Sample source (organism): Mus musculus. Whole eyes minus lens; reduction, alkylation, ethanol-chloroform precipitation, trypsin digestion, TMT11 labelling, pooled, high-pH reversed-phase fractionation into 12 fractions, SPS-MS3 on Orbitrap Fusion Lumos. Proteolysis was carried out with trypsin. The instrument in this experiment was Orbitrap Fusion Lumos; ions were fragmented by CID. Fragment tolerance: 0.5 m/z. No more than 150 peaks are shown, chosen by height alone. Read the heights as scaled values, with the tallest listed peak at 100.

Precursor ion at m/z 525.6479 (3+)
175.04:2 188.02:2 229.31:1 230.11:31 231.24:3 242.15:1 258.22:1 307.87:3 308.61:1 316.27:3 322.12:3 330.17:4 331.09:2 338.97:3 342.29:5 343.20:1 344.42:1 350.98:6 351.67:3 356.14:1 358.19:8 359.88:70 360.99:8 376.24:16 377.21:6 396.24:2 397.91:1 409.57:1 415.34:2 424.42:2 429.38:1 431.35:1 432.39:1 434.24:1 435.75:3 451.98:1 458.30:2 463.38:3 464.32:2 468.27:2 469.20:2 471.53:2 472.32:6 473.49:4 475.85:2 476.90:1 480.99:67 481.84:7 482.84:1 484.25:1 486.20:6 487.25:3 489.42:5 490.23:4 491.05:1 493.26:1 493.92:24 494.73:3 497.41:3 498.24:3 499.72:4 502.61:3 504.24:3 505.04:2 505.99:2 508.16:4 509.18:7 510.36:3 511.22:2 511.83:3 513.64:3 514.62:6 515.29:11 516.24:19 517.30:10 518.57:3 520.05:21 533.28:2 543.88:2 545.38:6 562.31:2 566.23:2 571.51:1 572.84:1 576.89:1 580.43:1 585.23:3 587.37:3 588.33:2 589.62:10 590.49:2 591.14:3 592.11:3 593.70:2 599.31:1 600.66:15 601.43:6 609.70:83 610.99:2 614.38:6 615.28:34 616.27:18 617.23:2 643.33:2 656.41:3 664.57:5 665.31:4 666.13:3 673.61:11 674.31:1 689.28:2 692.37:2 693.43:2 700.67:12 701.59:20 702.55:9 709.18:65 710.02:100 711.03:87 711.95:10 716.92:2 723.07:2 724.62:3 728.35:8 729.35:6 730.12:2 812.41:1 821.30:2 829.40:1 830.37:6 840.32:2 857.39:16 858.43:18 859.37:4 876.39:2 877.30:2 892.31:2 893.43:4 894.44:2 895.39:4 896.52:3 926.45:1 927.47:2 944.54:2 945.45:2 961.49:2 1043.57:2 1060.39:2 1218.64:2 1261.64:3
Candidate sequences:
- [TMT6plex]-QQELESVRK[TMT6plex] [98%]
Molecular formula: C62[13C]8H121N17[15N]2O21
Calculated monoisotopic mass: 1573.9194 Da
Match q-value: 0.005
Measured neutral mass: 1573.922 Da
Fragment assignments: 330.17 a1, 359.88 y4++, 376.24 y1, 458.30 a2, 480.99 y6++, 486.20 b2, 515.29 y2-NH3, 520.05 precursor-H2O+++, 545.38 y7++, 587.37 a3, 600.66 b8++ or y8-H2O++, 609.70 y8++, 615.28 b3, 616.27 b3 M+1, 728.35 b4, 857.39 b5